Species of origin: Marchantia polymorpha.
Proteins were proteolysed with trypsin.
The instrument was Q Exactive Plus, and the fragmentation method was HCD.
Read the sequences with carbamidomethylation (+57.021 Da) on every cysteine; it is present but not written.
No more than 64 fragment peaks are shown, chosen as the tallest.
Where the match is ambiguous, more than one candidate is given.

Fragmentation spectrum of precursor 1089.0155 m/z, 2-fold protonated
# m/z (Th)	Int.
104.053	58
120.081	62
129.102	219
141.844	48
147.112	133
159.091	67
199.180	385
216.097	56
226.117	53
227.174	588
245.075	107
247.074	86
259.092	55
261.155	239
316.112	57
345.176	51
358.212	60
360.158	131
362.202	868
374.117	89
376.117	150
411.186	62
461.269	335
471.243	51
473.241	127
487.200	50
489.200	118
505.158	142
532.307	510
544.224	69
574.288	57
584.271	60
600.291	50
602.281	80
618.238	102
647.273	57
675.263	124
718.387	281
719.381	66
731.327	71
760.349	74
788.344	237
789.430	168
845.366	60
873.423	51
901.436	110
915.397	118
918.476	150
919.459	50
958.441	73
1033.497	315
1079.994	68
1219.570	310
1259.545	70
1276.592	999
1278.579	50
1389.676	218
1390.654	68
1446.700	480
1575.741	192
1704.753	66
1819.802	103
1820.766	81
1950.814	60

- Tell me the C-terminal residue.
  Lysine (K).

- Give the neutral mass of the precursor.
  Take the m/z, subtract 1.00728, multiply what remains by 2, and you get 2176.016 Da.

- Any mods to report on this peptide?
  Modifications to report: none.

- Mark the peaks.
  - 147.112: y1+
- 261.155: y2+
- 362.202: y3+
- 461.269: y4+
- 532.307: y5+
- 718.387: y6+
- 789.430: y7+
- 918.476: y8+
- 1033.497: y9+
- 1219.570: y10+
- 1276.592: y11+
- 1389.676: y12+
- 1446.700: y13+
- 1575.741: y14+
- 1704.753: y15+
- 1819.802: y16+
- 227.174: b2+
- 358.212: b3+
- 473.241: b4+
- 602.281: b5+
- 731.327: b6+
- 788.344: b7+
- 901.436: b8+
- 958.441: b9+
- 1259.545: b11+
- 129.102: y1-H2O+
- 345.176: y3-NH3+
- 584.271: b5-H2O+
- 199.180: a2+
- 574.288: a5+
- 760.349: a7+
- 1079.994: prec-H2O++
- 216.097: internal-TN
- 245.075: internal-DE
- 247.074: internal-MD
- 259.092: internal-EE
- 316.112: internal-EEG
- 360.158: internal-LMD
- 374.117: internal-DEE
- 376.117: internal-MDE
- 489.200: internal-LMDE
- 505.158: internal-MDEE
- 104.053: Imm-M
- 159.091: Imm-W

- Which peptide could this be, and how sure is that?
  ILMDEEGLGWDEAWAVTNK
ID confidence: 99%